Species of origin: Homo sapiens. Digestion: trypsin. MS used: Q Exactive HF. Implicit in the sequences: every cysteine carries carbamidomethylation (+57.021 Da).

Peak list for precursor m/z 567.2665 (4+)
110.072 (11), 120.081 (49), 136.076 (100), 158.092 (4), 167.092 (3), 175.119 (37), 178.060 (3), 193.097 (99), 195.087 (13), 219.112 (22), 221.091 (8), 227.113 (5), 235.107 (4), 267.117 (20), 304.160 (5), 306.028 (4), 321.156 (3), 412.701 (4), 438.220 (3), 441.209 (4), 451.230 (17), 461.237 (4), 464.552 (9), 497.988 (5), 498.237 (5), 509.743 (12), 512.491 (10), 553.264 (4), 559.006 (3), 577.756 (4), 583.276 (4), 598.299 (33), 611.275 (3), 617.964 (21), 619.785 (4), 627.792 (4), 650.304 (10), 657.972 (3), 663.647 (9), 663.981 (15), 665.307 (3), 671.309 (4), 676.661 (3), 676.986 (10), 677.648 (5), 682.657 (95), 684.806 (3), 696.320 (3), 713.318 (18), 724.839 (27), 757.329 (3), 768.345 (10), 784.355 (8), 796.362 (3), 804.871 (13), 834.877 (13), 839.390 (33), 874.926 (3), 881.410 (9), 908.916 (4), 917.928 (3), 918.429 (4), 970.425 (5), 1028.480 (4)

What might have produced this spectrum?
GYGHSRPPDRDFPADFFER (confidence 99%)

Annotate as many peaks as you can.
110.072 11 immonium H
120.081 49 immonium F
136.076 100 immonium Y
158.092 4 y1-NH3
167.092 3 int(GH-CO)
175.119 37 y1
178.060 3 ?
193.097 99 a2
195.087 13 int(GH)
219.112 22 ?
221.091 8 b2
227.113 5 ?
235.107 4 ?
267.117 20 ?
304.160 5 y2
306.028 4 ?
321.156 3 ?
412.701 4 ?
438.220 3 int(GHSR)
441.209 4 y7^2
451.230 17 y3
461.237 4 ?
464.552 9 ?
497.988 5 y16^4
498.237 5 y16^4+i
509.743 12 ?
512.491 10 ?
553.264 4 b10-H2O^2
559.006 3 ?
577.756 4 ?
583.276 4 ?
598.299 33 y4
611.275 3 b11-NH3^2
617.964 21 y15^3
619.785 4 b11^2
627.792 4 ?
650.304 10 y10^2
657.972 3 ?
663.647 9 y16^3
663.981 15 y16^3+i
665.307 3 ?
671.309 4 ?
676.661 3 ?
676.986 10 ?
677.648 5 ?
682.657 95 y17^3
684.806 3 b12-NH3^2
696.320 3 ?
713.318 18 y5
724.839 27 ?
757.329 3 ?
768.345 10 ?
784.355 8 y6
796.362 3 y13-NH3^2
804.871 13 y13^2
834.877 13 b15^2
839.390 33 ?
874.926 3 ?
881.410 9 y7
908.916 4 ?
917.928 3 y15-NH3^2
918.429 4 y15-NH3^2+i
970.425 5 ?
1028.480 4 y8